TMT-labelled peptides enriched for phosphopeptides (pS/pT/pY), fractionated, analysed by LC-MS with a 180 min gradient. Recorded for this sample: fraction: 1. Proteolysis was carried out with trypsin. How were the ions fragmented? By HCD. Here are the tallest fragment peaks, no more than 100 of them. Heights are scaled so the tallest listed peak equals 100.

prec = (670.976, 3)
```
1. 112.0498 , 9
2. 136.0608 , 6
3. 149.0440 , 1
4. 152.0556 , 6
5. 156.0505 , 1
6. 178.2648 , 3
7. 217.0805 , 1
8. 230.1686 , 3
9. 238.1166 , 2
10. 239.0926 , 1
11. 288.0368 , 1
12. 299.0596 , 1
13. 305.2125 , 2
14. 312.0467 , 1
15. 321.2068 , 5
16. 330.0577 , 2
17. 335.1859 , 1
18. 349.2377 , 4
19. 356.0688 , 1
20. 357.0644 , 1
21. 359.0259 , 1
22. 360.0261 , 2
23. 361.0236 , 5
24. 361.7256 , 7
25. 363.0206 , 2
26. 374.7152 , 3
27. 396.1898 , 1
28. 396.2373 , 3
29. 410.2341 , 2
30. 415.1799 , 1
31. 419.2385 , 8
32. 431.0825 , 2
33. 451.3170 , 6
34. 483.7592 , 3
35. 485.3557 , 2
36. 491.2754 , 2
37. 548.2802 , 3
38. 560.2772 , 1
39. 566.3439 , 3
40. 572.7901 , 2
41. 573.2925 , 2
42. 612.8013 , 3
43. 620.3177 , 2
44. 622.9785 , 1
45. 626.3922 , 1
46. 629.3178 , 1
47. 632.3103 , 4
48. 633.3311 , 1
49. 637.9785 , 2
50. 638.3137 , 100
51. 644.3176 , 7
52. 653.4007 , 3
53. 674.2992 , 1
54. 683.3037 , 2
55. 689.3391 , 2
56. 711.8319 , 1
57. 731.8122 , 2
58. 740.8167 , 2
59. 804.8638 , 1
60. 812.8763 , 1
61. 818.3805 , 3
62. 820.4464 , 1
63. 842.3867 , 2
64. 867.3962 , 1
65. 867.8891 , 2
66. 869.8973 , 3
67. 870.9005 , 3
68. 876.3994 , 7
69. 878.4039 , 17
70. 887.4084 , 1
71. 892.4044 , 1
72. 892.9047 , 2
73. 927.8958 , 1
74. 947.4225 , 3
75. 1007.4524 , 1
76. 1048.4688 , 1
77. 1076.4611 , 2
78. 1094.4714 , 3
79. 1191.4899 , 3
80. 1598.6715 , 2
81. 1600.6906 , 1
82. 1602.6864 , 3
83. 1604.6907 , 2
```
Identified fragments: {"451.32": "y_1 +K(+304.21)", "566.34": "y_2 +D", "361.73": "y_3^2 +R", "419.24": "y_4^2 +D", "483.76": "y_5^2 +E", "548.28": "y_6^2 +E", "612.80": "y_7^2 +E", "491.28": "b_2 +(+304.21)-GE", "620.32": "b_3 +E", "820.45": "y_4-17", "410.23": "y_4-18^2", "711.83": "y_9-98^2", "689.34": "b_4-98", "818.38": "b_5-98", "947.42": "b_6-98", "1076.46": "b_7-98", "1191.49": "b_8-98", "674.30": "b_9-98^2", "731.81": "b_10-98^2", "638.31": "precursor-98^3", "305.21": "cleaved tag"}
Interpretation: (+304.21)-GEES(+79.97)EEEDRDK(+304.21)
Estimated probability: 99%
PTMs: a TMTpro tag on the N-terminus, phosphorylation on S4 and a TMTpro tag on K11
Share of listed intensity explained: 50%
Cleavages seen: 9 of 10
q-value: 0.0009
Observed mass: 2009.906 Da
Peptide ends: one end was not made by the enzyme
Residues whose order the peaks leave open: G1-E2